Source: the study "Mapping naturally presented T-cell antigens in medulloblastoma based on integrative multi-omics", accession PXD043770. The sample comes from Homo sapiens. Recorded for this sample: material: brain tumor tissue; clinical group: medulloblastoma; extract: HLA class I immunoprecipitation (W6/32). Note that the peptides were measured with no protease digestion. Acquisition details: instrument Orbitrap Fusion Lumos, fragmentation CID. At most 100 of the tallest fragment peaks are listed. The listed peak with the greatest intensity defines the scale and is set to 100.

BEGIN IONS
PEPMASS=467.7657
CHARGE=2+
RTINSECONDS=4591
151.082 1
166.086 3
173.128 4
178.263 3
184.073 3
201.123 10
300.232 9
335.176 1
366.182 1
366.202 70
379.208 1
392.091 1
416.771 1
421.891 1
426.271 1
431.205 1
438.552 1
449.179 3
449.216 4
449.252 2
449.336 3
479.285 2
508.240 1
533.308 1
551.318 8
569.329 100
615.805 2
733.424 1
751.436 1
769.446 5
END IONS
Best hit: ASSPLITVF
Conf.: good
Elemental formula: C44H71N9O13
Theoretical neutral mass: 933.5171 Da
Bond coverage: 3 of 8
Precursor neutral mass: 933.517 Da
Order taken from the database: A1-L5, T7-V8
Annotation: 569.33 b6+ | 366.20 y3+ | 201.12 int TV | 551.32 b6-H2O+ | 769.45 b8+ | 173.13 int TV-CO | 166.09 y1+ | 479.29 y4+ | 751.44 b8-H2O+